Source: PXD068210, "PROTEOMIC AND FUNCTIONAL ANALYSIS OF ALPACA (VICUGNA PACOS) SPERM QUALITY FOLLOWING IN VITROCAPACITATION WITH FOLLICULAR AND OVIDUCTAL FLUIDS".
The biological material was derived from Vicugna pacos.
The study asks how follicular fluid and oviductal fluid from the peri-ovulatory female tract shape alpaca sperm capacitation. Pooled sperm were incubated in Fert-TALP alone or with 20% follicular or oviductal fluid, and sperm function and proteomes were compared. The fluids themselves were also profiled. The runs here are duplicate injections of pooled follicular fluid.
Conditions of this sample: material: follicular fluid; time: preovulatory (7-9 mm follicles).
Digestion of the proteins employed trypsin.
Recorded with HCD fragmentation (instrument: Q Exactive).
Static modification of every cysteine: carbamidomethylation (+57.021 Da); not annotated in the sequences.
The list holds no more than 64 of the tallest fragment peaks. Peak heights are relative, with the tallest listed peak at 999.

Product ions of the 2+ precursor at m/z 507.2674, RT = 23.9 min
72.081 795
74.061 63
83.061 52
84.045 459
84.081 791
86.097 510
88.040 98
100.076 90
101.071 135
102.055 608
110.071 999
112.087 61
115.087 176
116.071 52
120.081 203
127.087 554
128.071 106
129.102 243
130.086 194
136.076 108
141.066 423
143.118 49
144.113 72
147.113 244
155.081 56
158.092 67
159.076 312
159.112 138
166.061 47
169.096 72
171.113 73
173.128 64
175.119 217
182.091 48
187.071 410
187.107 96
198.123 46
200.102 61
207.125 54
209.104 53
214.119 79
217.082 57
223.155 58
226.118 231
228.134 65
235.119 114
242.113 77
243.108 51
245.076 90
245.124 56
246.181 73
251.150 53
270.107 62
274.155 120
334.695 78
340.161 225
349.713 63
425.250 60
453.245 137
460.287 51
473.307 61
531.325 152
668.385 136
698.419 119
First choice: ADEPQNLVK, probability 75%; something else, probability 25%
Precursor neutral mass: 1012.520 Da
Fragment ions:
V immonium: 72.081
E-H2O immonium: 84.045
K-NH3 immonium: 84.081
L/I immonium: 86.097
D immonium: 88.040
Q immonium: 101.071
E immonium: 102.055
y1-H2O: 129.102
y1-NH3: 130.086
y1: 147.113
a2: 159.076
b2: 187.071
y2: 246.181
PQN internal: 340.161
y6 2+: 349.713
PQNL internal: 453.245
y4: 473.307
y6: 698.419